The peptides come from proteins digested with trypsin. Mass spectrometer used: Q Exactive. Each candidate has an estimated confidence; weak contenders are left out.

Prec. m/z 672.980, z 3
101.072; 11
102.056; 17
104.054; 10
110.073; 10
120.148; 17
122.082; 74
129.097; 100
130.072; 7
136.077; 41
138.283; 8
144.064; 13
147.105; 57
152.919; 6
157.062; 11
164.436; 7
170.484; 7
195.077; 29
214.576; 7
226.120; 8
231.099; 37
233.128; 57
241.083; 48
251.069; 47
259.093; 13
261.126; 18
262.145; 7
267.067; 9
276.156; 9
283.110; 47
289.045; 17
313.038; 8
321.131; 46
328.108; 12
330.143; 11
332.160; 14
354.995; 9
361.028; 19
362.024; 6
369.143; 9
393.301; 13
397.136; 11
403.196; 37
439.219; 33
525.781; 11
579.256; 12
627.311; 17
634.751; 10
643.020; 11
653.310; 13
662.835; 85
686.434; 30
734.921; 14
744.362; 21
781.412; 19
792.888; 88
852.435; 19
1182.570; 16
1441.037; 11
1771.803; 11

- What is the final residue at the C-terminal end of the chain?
  Residue: lysine (K).

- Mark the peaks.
  101.072: imm(Q), 102.056: a1, 104.054: imm(M), 136.077: imm(Y), 231.099: a2, 241.083: b2-H2O, 259.093: b2, 276.156: y2, 328.108: b3-H2O, 332.160: internal PYA, 403.196: internal PYAA, 439.219: y3, 627.311: y11^2, 653.310: y5, 662.835: y12^2, 744.362: y13^2, 781.412: y6, 792.888: y14^2, 852.435: y7, 1182.570: y10

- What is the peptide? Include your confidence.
  EESSPYAAMQAAKDVYEK [0.99]

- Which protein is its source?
  Large ribosomal subunit protein eL19 domain-containing protein (GSPATT00015022001, A0DAP8), residues 313 to 330 (shared; other genes: 7).